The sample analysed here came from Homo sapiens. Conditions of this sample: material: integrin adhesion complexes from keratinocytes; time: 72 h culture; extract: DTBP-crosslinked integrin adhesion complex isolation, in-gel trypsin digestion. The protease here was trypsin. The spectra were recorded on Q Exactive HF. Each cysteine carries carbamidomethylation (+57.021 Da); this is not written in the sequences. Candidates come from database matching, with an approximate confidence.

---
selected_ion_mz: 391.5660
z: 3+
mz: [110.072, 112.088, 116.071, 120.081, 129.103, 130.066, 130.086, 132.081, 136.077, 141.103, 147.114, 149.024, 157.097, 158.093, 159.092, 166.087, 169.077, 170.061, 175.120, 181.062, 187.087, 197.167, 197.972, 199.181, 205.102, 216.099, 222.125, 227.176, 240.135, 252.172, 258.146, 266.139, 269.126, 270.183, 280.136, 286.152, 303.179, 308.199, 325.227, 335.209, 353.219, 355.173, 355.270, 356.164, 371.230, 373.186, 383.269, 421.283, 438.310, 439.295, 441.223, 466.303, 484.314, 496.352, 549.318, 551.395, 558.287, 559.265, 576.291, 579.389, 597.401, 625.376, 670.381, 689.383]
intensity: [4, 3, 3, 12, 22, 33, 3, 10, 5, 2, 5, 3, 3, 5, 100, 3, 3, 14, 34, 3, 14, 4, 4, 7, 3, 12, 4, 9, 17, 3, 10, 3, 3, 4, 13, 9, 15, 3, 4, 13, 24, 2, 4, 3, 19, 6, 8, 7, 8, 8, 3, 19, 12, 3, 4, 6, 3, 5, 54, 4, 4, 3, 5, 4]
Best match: EKLLLWSQR
Estimated confidence: 99%
Mass error: +4.1 ppm; Bond coverage: 6 of 8; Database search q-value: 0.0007; Species: Homo sapiens; Precursor neutral mass: 1171.676 Da; Order taken from the database: E1-K2, W6-S7
Fragment assignments: 175.120 is y1, 303.179 is y2, 576.291 is y4, 258.146 is b2, 371.230 is b3, 484.314 is b4, 597.401 is b5, 158.093 is y1-NH3, 286.152 is y2-NH3, 373.186 is y3-NH3, 559.265 is y4-NH3, 280.136 is y4-NH3++, 240.135 is b2-H2O, 353.219 is b3-H2O, 466.303 is b4-H2O, 579.389 is b5-H2O, 199.181 is LL-CO internal, 216.099 is SQ internal, 227.176 is LL internal, 355.270 is KLL internal, 112.088 is imm(R-NH3), 159.092 is imm(W)